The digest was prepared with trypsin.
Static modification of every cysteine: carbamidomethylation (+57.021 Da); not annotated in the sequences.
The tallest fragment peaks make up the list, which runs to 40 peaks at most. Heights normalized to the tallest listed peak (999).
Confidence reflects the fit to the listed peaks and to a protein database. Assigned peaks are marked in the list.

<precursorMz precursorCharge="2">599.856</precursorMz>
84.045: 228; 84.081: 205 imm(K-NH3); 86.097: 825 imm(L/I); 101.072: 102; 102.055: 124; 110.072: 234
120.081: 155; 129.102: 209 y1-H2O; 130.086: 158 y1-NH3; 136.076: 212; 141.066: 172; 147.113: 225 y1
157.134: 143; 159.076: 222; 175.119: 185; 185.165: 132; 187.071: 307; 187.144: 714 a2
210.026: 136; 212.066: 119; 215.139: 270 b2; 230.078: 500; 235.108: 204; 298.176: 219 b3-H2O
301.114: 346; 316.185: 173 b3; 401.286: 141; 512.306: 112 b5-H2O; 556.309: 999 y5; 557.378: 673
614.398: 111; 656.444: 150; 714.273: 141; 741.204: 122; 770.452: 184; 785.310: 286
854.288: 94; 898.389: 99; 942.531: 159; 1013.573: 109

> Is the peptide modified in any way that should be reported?
No reportable modification.

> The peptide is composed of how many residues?
11 residues.

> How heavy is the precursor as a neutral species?
1197.697 Da = 2 × (m/z − 1.00728).

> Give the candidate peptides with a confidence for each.
1) TLTLTIPPNTK (prob. 99%)
Looks chimeric with: GEAGDNVGVLLR [z=2] - y1 175.12, b2 187.07, y3 401.29, y5 557.38, y6 656.44, y9 942.53, y10 1013.57